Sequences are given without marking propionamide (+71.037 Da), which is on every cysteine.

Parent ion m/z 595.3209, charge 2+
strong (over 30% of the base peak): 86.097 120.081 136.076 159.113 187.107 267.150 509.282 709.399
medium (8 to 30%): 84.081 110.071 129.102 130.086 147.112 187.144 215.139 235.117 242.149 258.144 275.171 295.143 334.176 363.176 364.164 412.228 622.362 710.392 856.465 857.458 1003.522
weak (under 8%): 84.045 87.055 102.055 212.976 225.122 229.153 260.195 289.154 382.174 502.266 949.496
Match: SVFFSLPHQK (0.99)
Modified residues: none; Chemical formula: C57H84N14O14; Monoisotopic mass: 1188.6291 Da; Bond coverage: 8 of 9; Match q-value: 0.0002; Neutral mass: 1188.627 Da
Annotated peaks:
147.112 y1
275.171 y2
412.228 y3
509.282 y4
622.362 y5
709.399 y6
856.465 y7
1003.522 y8
502.266 y8 2+
187.107 b2
334.176 b3
129.102 y1-H2O
130.086 y1-NH3
258.144 y2-NH3
159.113 a2
235.117 int PH
267.150 int FF-CO
295.143 int FF
363.176 int PHQ
364.164 int FFS-H2O
382.174 int FFS
84.045 Imm-Q-NH3
84.081 Imm-K-NH3
86.097 Imm-L/I
110.071 Imm-H
120.081 Imm-F

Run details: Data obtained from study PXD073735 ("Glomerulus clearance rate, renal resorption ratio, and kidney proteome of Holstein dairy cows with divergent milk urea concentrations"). Species of origin: Bos taurus. enzyme=trypsin. The mass spectrometer was Q Exactive HF.